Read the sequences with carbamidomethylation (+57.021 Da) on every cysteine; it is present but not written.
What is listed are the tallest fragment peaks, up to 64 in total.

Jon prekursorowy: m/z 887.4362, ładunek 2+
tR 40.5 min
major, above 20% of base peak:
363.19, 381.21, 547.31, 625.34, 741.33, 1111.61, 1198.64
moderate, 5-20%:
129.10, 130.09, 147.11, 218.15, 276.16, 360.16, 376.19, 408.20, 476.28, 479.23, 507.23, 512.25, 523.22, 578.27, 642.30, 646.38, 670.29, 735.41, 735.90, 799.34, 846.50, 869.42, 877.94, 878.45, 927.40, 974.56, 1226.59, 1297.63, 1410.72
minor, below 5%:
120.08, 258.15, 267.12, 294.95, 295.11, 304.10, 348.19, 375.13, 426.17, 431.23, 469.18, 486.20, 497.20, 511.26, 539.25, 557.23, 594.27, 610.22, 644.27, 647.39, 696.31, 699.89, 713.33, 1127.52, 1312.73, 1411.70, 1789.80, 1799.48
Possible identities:
1. [+42.0106]-M[+15.9949]DASLSHQSLVALSEK: high, 99%
Mods: acetylation on the N-terminus and oxidation on M1; Calculated monoisotopic mass: 1772.8615 Da; Bonds covered: 12 of 15; Observed mass: 1772.858 Da; Order not fixed by the main ion series: M1-D2, S4-L5, S9-L10
Marked peaks: y1-H2O (129.10), y1-NH3 (130.09), y1 (147.11), y2-H2O (258.15), y2 (276.16), y3 (363.19), y4 (476.28), y5 (547.31), y6 (646.38), y13 2+ (699.89), y14 2+ (735.41), y14 2+ M+1 (735.90), y8 (846.50), parent-H2O 2+ (878.45), y9 (974.56), y10 (1111.61), y11 (1198.64), b13 (1411.70)

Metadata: The sample is from Homo sapiens. Ion dissociation was performed by HCD.